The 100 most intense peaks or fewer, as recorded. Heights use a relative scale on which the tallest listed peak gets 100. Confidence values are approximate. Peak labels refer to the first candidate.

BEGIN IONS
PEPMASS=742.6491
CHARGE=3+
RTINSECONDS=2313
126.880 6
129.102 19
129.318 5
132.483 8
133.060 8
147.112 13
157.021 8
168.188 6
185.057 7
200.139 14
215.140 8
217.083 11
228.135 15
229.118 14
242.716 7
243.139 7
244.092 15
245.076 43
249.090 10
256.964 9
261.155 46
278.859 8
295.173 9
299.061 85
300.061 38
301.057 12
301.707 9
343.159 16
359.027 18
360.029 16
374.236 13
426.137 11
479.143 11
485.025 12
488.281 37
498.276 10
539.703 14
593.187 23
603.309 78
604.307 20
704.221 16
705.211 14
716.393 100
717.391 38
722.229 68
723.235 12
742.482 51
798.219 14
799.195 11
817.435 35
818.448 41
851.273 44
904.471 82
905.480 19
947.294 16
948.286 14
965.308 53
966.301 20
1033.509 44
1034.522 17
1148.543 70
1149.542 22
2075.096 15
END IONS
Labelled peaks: y6 (716.393) | y8 (904.471) | y5 (603.309) | y10 (1148.543) | b6 (722.229) | b8 (965.308) | y2 (261.155) | y9 (1033.509) | b7 (851.273) | internal-DE (245.076) | y6+i (717.391) | y4 (488.281) | y7 (817.435) | b5 (593.187) | y10+i (1149.542) | y1-H2O (129.102) | y8+i (905.480) | internal-NLD (343.159) | b8-H2O (947.294) | b6-H2O (704.221) | internal-NE (244.092) | internal-NL (228.135) | internal-LD (229.118) | internal-NL-CO (200.139) | b8-NH3 (948.286) | y3 (374.236) | y1 (147.112) | b6+i (723.235) | internal-ES (217.083) | b4 (479.143) | b2 (249.090) | internal-TI (215.140)
Top hit: TM[Oxidation]DDNEENLDESTIDNLNK
Match probability: 0.99
Precursor mass error: -1.0 ppm
Matched intensity: 66%
Bonds covered: 16 of 18
Protein match: Glutaminyl-peptide cyclotransferase (QPCT, Q16769)
Taxon: Homo sapiens
Observed mass: 2224.925 Da
Order not fixed by the main ion series: T1-M2

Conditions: Sample organism: Homo sapiens. Acquired with HCD fragmentation.